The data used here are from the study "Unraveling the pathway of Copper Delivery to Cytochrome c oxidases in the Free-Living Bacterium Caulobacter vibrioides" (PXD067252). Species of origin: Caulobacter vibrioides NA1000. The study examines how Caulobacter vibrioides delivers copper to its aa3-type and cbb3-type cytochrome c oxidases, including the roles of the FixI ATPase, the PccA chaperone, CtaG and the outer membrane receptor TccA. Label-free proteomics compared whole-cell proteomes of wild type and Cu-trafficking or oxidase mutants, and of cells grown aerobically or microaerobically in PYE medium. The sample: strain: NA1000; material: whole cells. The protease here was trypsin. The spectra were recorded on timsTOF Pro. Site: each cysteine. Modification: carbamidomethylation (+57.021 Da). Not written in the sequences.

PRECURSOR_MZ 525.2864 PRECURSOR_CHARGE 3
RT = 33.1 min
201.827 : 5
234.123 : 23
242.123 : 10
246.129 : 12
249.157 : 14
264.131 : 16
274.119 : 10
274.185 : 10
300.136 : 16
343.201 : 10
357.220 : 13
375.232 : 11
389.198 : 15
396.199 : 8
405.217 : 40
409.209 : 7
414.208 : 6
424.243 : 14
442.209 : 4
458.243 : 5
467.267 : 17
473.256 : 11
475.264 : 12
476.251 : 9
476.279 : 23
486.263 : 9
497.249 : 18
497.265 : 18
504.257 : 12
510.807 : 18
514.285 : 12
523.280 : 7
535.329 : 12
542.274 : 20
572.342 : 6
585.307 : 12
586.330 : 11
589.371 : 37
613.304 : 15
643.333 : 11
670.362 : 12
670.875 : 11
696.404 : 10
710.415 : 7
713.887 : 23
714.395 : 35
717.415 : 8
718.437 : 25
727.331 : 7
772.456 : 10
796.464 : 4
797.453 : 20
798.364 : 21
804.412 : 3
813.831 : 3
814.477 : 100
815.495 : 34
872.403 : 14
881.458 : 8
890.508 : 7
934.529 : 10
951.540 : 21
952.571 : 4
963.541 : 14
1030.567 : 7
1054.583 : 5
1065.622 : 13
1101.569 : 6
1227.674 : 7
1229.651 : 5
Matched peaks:
ion	m/z
y2+	274.19
y3+	375.23
y4+	476.28
y6+	717.42
y7+	814.48
y8+	951.54
y10+	1227.67
y12++	713.89
y3-H2O+	357.22
y5-NH3+	572.34
y7-H2O+	796.46
y7-NH3+	797.45
y8-H2O++	467.27
YLH internal	414.21
y12++ 13C	714.40
Assignment: FAQYLHPQLTTVR
Match probability: 99%
Next best: -
Mods: none | Chemical formula: C73H112N20O19 | Calculated monoisotopic mass: 1572.8413 Da | Error: -2.5 ppm | Explained intensity: 31% | Cleavages seen: 8 of 12 | Protein: LacI-family transcriptional regulator (CCNA_01699, A0A0H3CA26) | Location: 278-290 | Organism: Caulobacter vibrioides